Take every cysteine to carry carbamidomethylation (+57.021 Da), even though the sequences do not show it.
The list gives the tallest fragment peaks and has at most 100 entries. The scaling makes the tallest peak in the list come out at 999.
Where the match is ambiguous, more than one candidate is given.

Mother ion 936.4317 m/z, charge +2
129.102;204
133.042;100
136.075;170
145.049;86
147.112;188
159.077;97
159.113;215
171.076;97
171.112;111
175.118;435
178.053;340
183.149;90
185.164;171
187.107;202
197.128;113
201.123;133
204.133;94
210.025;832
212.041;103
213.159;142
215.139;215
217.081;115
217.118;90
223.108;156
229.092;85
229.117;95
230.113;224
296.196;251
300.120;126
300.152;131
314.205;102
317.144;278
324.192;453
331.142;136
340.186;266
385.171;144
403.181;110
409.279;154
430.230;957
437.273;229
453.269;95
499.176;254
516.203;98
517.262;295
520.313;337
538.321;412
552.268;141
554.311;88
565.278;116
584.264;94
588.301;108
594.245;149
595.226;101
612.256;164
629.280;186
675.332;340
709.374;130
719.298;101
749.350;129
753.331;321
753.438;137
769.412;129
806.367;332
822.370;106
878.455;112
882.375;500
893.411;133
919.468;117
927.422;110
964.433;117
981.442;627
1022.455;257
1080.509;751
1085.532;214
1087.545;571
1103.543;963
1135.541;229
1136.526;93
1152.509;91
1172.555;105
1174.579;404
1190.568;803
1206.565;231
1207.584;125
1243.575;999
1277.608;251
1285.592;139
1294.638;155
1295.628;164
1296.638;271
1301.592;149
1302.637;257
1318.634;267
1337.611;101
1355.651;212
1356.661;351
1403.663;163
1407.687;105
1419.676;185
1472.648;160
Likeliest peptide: SAENNLYVVEGMQFDR (high)
Modifications: none
Formula: C80H122N22O28S
Precursor mass error: -1.7 ppm
Intensity explained: 22%
Bonds covered: 9 of 15
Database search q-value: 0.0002
Precursor neutral mass: 1870.849 Da
Fragment ions: 175.118 is y1 | 565.278 is y4 | 753.331 is y6 | 882.375 is y7 | 981.442 is y8 | 1080.509 is y9 | 1243.575 is y10 | 1356.661 is y11 | 159.077 is b2 | 516.203 is b5 | 629.280 is b6 | 499.176 is b5-NH3 | 612.256 is b6-NH3 | 927.422 is precursor-H2O++ | 136.075 is Imm-Y

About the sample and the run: Sample origin: Arabidopsis thaliana. Sample details: material: seedlings, GFP immunoprecipitate. The enzyme used for digestion was trypsin. The peptides were measured on Q Exactive Plus.